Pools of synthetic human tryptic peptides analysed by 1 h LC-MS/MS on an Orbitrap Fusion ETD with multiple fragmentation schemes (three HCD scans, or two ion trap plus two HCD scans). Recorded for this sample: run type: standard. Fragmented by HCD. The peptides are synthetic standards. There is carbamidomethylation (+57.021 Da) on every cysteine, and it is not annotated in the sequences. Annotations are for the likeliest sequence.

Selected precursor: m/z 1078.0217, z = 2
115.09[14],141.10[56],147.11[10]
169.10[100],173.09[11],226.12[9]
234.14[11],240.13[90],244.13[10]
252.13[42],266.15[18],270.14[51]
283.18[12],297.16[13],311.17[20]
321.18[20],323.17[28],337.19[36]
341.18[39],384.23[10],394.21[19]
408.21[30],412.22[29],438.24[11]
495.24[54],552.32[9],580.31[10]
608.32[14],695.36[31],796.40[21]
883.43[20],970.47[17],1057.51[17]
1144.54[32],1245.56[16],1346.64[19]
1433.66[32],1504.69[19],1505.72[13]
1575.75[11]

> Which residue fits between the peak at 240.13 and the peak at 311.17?
The peaks are 71.04 apart, matching alanine (A) with residue mass 71.04.

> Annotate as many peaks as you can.
- y1 +K, 147.11
- y2 +S, 234.14
- y3 +S, 321.18
- y4 +S, 408.21
- y5 +S, 495.24
- y6 +L, 608.32
- y7 +S, 695.36
- y8 +T, 796.40
- y9 +S, 883.43
- y10 +S, 970.47
- y11 +S, 1057.51
- y12 +S, 1144.54
- y14 +TT, 1346.64
- y15 +S, 1433.66
- y16 +A, 1504.69
- y17 +A, 1575.75
- b3 +AAP, 240.13
- b4 +A, 311.17
- b7 +PAT, 580.31
- a2, 115.09
- a4, 283.18
- a7, 552.32
- int AP-CO, 141.10
- int AP, 169.10
- int AT, 173.09
- int ATA-H2O, 226.12
- int ATA, 244.13
- int PAT-H2O, 252.13
- int PAP, 266.15
- int PAT, 270.14
- int APAP, 337.19
- int APAT, 341.18
- int PATAA, 412.22
- int PAPAT, 438.24

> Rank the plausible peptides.
AAPAPATAASTTSSSSTSLSSSSK
Conf.: 0.98